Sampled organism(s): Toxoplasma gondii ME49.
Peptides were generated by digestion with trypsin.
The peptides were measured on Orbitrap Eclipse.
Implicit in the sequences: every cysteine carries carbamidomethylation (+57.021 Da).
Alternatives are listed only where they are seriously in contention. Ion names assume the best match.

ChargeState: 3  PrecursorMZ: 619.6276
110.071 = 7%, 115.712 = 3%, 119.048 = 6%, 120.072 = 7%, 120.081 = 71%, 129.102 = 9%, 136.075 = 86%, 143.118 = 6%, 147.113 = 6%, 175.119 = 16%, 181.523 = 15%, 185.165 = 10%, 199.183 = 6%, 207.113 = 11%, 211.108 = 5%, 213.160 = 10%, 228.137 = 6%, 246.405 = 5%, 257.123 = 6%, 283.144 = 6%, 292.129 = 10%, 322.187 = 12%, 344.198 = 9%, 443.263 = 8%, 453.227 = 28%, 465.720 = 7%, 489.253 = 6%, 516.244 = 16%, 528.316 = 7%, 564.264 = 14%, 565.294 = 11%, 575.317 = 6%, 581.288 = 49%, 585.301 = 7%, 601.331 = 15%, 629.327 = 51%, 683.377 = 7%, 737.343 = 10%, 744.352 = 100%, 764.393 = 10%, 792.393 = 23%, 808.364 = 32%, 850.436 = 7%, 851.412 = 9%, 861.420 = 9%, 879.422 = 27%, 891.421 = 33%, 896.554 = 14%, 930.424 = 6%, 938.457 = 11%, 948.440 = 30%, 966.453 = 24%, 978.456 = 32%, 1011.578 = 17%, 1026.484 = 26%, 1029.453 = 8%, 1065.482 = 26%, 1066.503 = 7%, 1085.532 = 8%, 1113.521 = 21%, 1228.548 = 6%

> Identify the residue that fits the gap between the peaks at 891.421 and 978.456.
They sit 87.035 apart, and that matches serine (S) (residue mass 87.032).

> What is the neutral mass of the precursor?
It is 1855.861 Da, since (m/z − 1.00728) × 3 gives that value.

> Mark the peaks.
120.08 (imm F), 136.08 (imm Y), 175.12 (y1), 292.13 (internal YQ), 322.19 (y2), 453.23 (y3), 516.24 (b4), 564.26 (y4-NH3), 581.29 (y4), 601.33 (a5), 629.33 (b5), 744.35 (y5), 764.39 (a6), 792.39 (b6), 861.42 (b7-H2O), 879.42 (b7), 891.42 (y6), 938.46 (a8), 948.44 (b8-H2O), 966.45 (b8), 978.46 (y7), 1065.48 (y8), 1085.53 (a9), 1113.52 (b9), 1228.55 (y9)

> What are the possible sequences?
ERETIYSSFYQMFR
ID confidence: very strong

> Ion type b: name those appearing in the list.
b4, b5, b6, b7, b8 and b9.